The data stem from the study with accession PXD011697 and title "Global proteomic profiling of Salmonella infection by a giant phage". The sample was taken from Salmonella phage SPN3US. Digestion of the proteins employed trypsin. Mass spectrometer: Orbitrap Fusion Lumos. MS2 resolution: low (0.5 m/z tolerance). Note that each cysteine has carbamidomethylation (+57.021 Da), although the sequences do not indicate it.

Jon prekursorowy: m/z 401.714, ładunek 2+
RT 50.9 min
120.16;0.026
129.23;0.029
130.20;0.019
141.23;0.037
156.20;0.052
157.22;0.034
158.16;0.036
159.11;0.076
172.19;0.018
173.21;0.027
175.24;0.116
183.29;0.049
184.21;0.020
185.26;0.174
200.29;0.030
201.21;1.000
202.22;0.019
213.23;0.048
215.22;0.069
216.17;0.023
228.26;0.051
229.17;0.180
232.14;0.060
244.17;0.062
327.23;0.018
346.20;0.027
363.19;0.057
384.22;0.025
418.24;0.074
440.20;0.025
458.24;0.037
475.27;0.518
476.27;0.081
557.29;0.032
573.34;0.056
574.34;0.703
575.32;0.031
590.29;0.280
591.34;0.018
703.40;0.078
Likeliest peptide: DIVGWGR 99%
Mods: none
Calculated monoisotopic mass: 801.4133 Da
Explained intensity: 70%
Backbone bonds with an ion: 5 of 6
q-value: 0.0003
Precursor neutral mass: 801.413 Da
Fragment assignments:
175.24 y1+ +R
232.14 y2+ +G
418.24 y3+ +W
475.27 y4+ +G
574.34 y5+ +V
229.17 b2+ +DI
158.16 y1-NH3+
215.22 y2-NH3+
458.24 y4-NH3+
557.29 y5-NH3+
201.21 a2+
159.11 W immonium
476.27 y4+ M+1
575.32 y5+ M+1